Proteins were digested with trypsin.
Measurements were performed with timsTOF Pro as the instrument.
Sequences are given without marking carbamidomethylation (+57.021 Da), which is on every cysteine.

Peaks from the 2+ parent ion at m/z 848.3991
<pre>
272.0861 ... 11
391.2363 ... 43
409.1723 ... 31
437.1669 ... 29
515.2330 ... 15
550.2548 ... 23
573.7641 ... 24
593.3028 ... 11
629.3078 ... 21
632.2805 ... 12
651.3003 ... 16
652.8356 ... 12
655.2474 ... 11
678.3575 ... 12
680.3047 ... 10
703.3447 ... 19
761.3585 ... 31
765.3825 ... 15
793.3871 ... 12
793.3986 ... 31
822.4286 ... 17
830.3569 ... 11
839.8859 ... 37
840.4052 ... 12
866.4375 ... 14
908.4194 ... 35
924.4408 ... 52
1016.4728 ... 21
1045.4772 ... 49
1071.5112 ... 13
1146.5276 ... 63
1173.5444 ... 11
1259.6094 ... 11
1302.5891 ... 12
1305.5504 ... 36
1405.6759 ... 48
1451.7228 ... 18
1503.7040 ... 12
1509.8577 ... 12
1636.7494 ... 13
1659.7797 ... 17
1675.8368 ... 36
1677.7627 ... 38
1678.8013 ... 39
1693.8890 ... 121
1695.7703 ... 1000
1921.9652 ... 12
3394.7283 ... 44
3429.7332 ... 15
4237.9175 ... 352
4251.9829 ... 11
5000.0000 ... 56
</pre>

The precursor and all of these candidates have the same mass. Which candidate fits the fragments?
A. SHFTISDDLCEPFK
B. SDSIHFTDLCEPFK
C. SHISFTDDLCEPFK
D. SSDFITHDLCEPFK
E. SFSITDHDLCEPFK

D.

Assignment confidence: highly likely, 90%
Peak identities: {"391.2363": "y3", "680.3047": "y5", "793.3871": "y6", "908.4194": "y7", "1045.4772": "y8", "1146.5276": "y9", "573.7641": "y9++", "1259.6094": "y10", "761.3585": "y12++", "437.1669": "b4", "550.2548": "b5", "651.3003": "b6", "1016.4728": "b9", "1305.5504": "b11", "1503.7040": "y12-H2O", "272.0861": "b3-H2O", "409.1723": "a4", "839.8859": "prec-NH3++", "1695.7703": "prec"}